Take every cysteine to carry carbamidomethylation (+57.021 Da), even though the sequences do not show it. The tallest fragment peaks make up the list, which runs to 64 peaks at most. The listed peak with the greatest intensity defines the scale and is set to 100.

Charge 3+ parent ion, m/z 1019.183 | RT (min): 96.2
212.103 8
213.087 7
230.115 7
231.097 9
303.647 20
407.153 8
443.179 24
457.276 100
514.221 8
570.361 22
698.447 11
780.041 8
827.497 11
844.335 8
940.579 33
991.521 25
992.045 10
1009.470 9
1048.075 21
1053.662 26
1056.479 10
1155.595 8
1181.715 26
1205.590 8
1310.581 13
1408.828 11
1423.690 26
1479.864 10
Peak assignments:
| m/z | ion |
|---|---|
| 457.276 | y4 |
| 570.361 | y5 |
| 698.447 | y6 |
| 827.497 | y7 |
| 940.579 | y8 |
| 1053.662 | y9 |
| 1181.715 | y10 |
| 1408.828 | y12 |
| 1479.864 | y13 |
| 991.521 | y18++ |
| 1048.075 | y19++ |
| 230.115 | b2 |
| 212.103 | b2-H2O |
| 213.087 | b2-NH3 |
| 443.179 | b4-NH3 |
| 514.221 | b5-NH3 |
| 844.335 | b8-H2O |
| 1056.479 | b10-H2O |
| 231.097 | internal-TE |
Leading candidate: QTTEADTDVIDDSNAANLQILEKLPNVK
Assignment confidence: 90%
Modified residues: none
Elemental formula: C129H215N35O50
Share of listed intensity explained: 78%
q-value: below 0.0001
Protein's organism: Streptococcus mutans
Precursor neutral mass: 3054.527 Da

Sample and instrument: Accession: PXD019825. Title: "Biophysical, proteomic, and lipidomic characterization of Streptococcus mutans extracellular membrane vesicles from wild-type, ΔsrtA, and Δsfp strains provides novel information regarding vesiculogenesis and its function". Sample species: Streptococcus mutans serotype C. Sample details: material: cytoplasmic membrane; medium: Terleckyj defined medium; genotype: srtA deletion. Proteolytic enzyme: trypsin. For these measurements the instrument was Q Exactive HF.